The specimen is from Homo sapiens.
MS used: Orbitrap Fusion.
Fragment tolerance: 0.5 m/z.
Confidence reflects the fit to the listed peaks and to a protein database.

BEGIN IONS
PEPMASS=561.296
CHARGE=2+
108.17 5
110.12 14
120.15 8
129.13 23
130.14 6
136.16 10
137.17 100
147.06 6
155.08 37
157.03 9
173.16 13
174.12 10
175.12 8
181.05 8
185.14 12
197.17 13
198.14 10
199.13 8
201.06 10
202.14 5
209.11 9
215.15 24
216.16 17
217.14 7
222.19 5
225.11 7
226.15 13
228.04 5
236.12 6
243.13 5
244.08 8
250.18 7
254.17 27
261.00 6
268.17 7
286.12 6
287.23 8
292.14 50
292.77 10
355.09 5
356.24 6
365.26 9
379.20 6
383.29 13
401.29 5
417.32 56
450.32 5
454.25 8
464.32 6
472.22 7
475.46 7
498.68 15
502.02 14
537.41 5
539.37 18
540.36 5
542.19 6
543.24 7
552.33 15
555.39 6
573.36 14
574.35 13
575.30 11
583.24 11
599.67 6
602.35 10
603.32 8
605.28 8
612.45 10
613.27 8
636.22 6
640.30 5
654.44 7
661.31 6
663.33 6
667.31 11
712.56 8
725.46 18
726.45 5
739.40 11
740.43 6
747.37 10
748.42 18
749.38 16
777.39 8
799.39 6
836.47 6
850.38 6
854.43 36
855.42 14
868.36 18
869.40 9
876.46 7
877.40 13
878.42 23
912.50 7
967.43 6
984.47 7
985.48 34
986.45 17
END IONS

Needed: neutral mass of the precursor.
1120.577 Da, from (m/z − 1.00728) × 2.

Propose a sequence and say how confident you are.
K(+8.01)MEADGVEVK(+8.01), 0.99

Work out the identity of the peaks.
137.17 y(1)-18
155.08 y(1)
250.18 b(2)-18
254.17 y(2)
268.17 b(2)
292.14 b(5)^2
365.26 y(3)-18
379.20 b(3)-18
383.29 y(3)
450.32 b(4)-18
464.32 y(4)-18
539.37 y(5)
540.36 y(5) 13C
552.33 precursor-18^2
583.24 b(5)
640.30 b(6)
654.44 y(6)
725.46 y(7)
726.45 y(7) 13C
739.40 b(7)
740.43 b(7) 13C
836.47 y(8)-18
850.38 b(8)-18
854.43 y(8)
855.42 y(8) 13C
868.36 b(8)
869.40 b(8) 13C
985.48 y(9)
986.45 y(9) 13C

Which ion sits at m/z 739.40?
m/z 739.40 is due to b(7), that is, the first 7 residues (KMEADGV), charge 1+.

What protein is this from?
Protein Red (IK, Q13123), residues 544 to 553.